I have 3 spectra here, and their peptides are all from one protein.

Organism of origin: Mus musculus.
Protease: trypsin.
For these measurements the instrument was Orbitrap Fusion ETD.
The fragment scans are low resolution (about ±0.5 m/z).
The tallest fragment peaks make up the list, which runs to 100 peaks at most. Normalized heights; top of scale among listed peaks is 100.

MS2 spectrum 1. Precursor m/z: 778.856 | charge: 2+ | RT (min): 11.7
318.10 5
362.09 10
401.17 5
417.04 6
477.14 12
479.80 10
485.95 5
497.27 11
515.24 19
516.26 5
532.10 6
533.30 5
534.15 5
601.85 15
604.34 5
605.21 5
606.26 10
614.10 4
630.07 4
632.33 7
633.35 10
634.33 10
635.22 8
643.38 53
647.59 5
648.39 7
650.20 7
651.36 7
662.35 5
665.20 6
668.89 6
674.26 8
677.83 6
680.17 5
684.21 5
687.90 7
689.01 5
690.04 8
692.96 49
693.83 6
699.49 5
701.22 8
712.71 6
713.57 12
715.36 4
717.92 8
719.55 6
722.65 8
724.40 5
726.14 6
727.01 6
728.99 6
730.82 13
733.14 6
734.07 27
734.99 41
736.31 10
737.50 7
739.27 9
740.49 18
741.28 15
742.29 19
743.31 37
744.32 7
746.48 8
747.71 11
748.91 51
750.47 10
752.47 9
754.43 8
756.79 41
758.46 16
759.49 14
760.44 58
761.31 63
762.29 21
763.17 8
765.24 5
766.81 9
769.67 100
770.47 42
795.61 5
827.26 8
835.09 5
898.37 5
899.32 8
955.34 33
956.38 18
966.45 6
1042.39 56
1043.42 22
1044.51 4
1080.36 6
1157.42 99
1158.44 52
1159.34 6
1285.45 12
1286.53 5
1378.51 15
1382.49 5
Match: ATVKDSGEYEC[+57.0215]AAR
Match confidence: high
Fragment annotation:
477.14 → y4
497.27 → b5-H2O
515.24 → b5
516.26 → b5 13C
606.26 → y5
643.38 → y11(2+)
692.96 → y12(2+)
743.31 → y13(2+)
769.67 → p-H2O(2+)
898.37 → y7
955.34 → y8
956.38 → y8 13C
1042.39 → y9
1043.42 → y9 13C
1080.36 → b10
1157.42 → y10
1158.44 → y10 13C
1285.45 → y11
1286.53 → y11 13C
1382.49 → b13

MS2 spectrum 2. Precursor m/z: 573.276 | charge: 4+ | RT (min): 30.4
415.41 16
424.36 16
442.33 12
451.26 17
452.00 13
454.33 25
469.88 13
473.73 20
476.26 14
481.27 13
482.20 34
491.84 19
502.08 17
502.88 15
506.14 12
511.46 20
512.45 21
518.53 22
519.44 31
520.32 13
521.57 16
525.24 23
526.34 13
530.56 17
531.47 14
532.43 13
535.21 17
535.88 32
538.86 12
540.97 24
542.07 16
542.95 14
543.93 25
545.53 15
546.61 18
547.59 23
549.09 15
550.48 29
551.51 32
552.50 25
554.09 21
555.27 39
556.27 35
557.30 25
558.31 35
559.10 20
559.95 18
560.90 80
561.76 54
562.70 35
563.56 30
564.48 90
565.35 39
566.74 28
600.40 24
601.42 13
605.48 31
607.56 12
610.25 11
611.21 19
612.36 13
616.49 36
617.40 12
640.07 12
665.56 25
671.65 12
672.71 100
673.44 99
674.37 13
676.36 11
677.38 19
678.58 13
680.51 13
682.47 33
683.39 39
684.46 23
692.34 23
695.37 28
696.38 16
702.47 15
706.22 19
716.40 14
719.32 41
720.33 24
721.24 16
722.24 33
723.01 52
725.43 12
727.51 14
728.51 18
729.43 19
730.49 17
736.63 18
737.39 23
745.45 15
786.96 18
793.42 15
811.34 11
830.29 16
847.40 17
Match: AKEEDSGHYTIIVQNEDDVK
Match confidence: high
Fragment annotation:
476.26 → y4
482.20 → b13(3+)
616.49 → b11(2+)
672.71 → b12(2+)
719.32 → y6
720.33 → y6 13C
722.24 → b13(2+)
847.40 → y7

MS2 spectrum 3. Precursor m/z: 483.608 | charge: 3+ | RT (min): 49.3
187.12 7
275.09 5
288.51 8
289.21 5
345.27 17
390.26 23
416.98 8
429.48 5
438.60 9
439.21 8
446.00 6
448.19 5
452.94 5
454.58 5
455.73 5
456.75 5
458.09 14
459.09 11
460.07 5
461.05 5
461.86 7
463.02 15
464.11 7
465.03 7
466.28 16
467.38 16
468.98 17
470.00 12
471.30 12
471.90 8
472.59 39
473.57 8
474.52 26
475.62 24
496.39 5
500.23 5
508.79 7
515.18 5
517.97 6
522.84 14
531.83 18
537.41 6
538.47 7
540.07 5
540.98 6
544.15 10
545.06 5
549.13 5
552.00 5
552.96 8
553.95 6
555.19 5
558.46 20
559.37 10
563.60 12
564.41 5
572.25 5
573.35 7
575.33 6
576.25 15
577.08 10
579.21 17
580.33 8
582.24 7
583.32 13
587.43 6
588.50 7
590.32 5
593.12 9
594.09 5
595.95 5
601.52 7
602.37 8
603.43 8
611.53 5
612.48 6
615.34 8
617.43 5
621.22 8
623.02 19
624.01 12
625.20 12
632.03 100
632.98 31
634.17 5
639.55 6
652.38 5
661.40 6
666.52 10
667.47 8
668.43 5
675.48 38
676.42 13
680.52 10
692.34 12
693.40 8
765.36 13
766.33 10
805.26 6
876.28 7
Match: VSFAKVEETIAVR
Match confidence: high
Fragment annotation:
458.09 → y4
522.84 → y9(2+)
558.46 → y10(2+)
579.21 → b11-H2O(2+)
632.03 → y11(2+) or b6
675.48 → y12(2+)

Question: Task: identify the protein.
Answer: Platelet-derived growth factor receptor alpha (Pdgfra, P26618).

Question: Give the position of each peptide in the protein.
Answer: ATVKDSGEYECAAR (280-293), AKEEDSGHYTIIVQNEDDVK (384-403), VSFAKVEETIAVR (488-500).

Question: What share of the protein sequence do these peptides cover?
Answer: They account for 47 of the protein's 1089 residues (4%).